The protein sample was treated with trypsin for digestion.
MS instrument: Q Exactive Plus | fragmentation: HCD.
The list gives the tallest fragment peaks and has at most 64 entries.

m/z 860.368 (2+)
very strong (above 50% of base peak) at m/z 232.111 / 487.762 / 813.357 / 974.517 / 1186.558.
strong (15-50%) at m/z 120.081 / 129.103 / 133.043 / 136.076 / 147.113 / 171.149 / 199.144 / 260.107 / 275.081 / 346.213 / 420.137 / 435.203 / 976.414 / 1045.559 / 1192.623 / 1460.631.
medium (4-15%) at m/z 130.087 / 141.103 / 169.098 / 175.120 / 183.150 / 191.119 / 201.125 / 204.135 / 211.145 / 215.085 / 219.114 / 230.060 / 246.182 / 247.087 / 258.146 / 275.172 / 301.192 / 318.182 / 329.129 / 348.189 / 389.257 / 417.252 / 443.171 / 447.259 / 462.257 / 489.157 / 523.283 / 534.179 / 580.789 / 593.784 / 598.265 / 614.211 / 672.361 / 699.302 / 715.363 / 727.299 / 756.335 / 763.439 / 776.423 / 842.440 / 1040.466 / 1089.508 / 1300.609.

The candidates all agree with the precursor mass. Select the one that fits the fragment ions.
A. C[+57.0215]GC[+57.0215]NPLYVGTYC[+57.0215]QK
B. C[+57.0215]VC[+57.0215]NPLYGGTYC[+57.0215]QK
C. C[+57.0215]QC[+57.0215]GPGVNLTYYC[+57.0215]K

Option: B; peptide: C[+57.0215]VC[+57.0215]NPLYGGTYC[+57.0215]QK. For the b and y ions, the match counts are 6 for A, 15 for B and 1 for C.

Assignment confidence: confident
Assigned peaks: 147.113 -> y1; 275.172 -> y2; 435.203 -> y3; 598.265 -> y4; 756.335 -> y6; 813.357 -> y7; 976.414 -> y8; 1089.508 -> y9; 1186.558 -> y10; 593.784 -> y10++; 1300.609 -> y11; 1460.631 -> y12; 260.107 -> b2; 420.137 -> b3; 534.179 -> b4; 129.103 -> y1-H2O; 130.087 -> y1-NH3; 258.146 -> y2-NH3; 614.211 -> b5-NH3; 727.299 -> b6-NH3; 133.043 -> a1; 232.111 -> a2; 183.150 -> internal PL-CO; 211.145 -> internal PL; 247.087 -> internal C[+57.0215]N-CO; 275.081 -> internal C[+57.0215]N; 136.076 -> immonium Y